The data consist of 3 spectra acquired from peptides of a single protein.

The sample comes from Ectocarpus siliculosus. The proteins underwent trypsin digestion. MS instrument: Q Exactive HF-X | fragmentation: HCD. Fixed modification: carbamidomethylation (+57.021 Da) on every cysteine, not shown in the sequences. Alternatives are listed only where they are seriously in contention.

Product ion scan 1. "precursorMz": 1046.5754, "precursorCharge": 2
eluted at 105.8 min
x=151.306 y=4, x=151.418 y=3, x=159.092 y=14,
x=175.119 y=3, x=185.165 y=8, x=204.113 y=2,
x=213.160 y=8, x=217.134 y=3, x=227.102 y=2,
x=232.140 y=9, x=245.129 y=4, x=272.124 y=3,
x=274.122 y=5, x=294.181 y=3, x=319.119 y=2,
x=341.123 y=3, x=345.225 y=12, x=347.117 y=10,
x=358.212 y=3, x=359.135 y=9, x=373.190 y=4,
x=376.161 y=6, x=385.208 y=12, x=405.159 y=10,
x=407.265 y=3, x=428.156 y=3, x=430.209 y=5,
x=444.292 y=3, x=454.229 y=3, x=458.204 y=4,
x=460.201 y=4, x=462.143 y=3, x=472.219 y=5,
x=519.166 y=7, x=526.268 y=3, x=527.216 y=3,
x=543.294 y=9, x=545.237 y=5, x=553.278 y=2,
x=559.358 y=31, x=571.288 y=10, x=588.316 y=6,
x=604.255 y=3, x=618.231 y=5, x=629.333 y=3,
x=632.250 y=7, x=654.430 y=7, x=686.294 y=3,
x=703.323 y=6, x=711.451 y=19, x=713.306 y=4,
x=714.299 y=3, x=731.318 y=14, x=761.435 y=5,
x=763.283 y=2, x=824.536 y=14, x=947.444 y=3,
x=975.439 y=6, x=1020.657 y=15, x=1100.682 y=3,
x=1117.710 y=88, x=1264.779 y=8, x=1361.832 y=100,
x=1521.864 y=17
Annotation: 175.12 -> y1; 232.14 -> y2; 345.23 -> y3; 444.29 -> y4; 654.43 -> y6; 711.45 -> y7; 824.54 -> y8; 1020.66 -> y10; 1117.71 -> y11; 559.36 -> y11++; 1264.78 -> y12; 1361.83 -> y13; 1521.86 -> y14; 761.44 -> y14++; 213.16 -> b2; 385.21 -> b4; 571.29 -> b5; 731.32 -> b6; 975.44 -> b8; 1100.68 -> y11-NH3; 553.28 -> b5-H2O; 713.31 -> b6-H2O; 185.17 -> a2; 543.29 -> a5; 703.32 -> a6; 947.44 -> a8; 217.13 -> PF-CO internal; 245.13 -> PF internal; 272.12 -> VGD internal; 294.18 -> PPV internal; 347.12 -> WC internal; 359.14 -> GDW internal; 405.16 -> CPF internal; 407.27 -> PPVL internal; 458.20 -> VGDW internal; 462.14 -> DWC internal; 519.17 -> GDWC internal; 159.09 -> imm(W)
Suggested sequence: LVGDWCPFPPVLGPLVLGR (very high, 99%)

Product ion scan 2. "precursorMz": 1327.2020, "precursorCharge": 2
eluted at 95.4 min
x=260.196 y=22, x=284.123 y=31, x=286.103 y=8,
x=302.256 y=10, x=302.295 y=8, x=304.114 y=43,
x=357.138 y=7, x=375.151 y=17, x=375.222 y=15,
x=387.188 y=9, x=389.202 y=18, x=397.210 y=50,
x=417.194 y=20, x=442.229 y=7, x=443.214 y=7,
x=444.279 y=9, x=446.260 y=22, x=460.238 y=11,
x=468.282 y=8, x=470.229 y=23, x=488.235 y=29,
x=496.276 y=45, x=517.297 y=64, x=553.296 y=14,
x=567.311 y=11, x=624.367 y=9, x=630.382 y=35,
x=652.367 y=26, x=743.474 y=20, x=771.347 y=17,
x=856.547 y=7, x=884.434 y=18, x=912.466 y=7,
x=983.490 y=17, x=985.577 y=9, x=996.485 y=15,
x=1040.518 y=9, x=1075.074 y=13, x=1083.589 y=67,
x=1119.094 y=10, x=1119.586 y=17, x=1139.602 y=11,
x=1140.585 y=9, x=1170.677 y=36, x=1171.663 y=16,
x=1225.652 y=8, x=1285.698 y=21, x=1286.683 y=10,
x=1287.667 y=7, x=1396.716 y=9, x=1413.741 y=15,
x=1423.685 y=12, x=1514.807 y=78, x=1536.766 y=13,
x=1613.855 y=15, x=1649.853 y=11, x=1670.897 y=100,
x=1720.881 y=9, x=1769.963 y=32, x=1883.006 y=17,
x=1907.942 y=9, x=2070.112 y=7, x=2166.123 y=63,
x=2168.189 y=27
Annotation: 260.20 -> y2; 375.22 -> y3; 446.26 -> y4; 517.30 -> y5; 630.38 -> y6; 743.47 -> y7; 856.55 -> y8; 985.58 -> y9; 1170.68 -> y11; 1285.70 -> y12; 1413.74 -> y13; 1514.81 -> y14; 1613.86 -> y15; 1670.90 -> y16; 1769.96 -> y17; 2166.12 -> y21; 1083.59 -> y21++; 1119.09 -> y22++; 304.11 -> b3; 417.19 -> b4; 488.24 -> b5; 771.35 -> b8; 884.43 -> b9; 983.49 -> b10; 1040.52 -> b11; 1139.60 -> b12; 1396.72 -> y13-NH3; 1075.07 -> y21-NH3++; 286.10 -> b3-H2O; 470.23 -> b5-H2O; 389.20 -> a4; 460.24 -> a5; 284.12 -> PGE internal; 387.19 -> SDIA internal; 397.21 -> DIAP internal; 496.28 -> PGELV internal; 553.30 -> PGELVG internal; 1119.59 -> y22++ M+1
Suggested sequence: TSDIAPGELVGVTQDGQELLIAADLK (very high, 99%)

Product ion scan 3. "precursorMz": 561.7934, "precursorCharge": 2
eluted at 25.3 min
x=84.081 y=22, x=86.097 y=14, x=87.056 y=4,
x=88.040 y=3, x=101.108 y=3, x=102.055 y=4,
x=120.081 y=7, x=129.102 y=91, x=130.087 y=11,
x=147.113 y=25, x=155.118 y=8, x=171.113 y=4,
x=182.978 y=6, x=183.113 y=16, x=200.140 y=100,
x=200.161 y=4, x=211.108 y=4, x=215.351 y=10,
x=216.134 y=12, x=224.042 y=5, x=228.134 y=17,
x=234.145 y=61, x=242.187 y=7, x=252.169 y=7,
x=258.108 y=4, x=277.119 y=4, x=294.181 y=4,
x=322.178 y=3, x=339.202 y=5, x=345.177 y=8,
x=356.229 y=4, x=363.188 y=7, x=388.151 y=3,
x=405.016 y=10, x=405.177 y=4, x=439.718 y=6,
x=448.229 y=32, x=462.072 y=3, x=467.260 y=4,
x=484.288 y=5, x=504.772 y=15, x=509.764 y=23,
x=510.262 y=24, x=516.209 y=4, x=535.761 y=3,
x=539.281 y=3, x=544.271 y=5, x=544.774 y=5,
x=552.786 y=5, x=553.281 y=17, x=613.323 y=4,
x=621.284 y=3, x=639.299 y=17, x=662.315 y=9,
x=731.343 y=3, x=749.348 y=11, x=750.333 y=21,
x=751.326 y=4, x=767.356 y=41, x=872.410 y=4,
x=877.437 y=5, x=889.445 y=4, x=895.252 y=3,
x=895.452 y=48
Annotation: 147.11 -> y1; 234.15 -> y2; 363.19 -> y3; 639.30 -> y5; 767.36 -> y6; 895.45 -> y7; 448.23 -> y7++; 504.77 -> y8++; 228.13 -> b2; 356.23 -> b3; 484.29 -> b4; 889.45 -> b7; 129.10 -> y1-H2O; 130.09 -> y1-NH3; 216.13 -> y2-H2O; 345.18 -> y3-H2O; 621.28 -> y5-H2O; 749.35 -> y6-H2O; 750.33 -> y6-NH3; 877.44 -> y7-H2O; 439.72 -> y7-NH3++; 211.11 -> b2-NH3; 339.20 -> b3-NH3; 467.26 -> b4-NH3; 872.41 -> b7-NH3; 87.06 -> a1; 200.14 -> a2; 552.79 -> precursor-H2O++; 553.28 -> precursor-NH3++; 242.19 -> LK internal; 258.11 -> QE internal; 277.12 -> EF internal; 405.18 -> QEF internal; 84.08 -> imm(K-NH3); 86.10 -> imm(L/I); 101.11 -> imm(K); 102.06 -> imm(E); 120.08 -> imm(F)
Suggested sequence: NLKQEFESK (very high, 99%)

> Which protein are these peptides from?
Ferredoxin component (Esi_0059_0038, D8LQ48).

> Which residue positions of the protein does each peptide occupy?
TSDIAPGELVGVTQDGQELLIAADLK (56-81), LVGDWCPFPPVLGPLVLGR (125-143), NLKQEFESK (169-177).

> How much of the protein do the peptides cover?
Covered: 54 of 194 residues = 28%.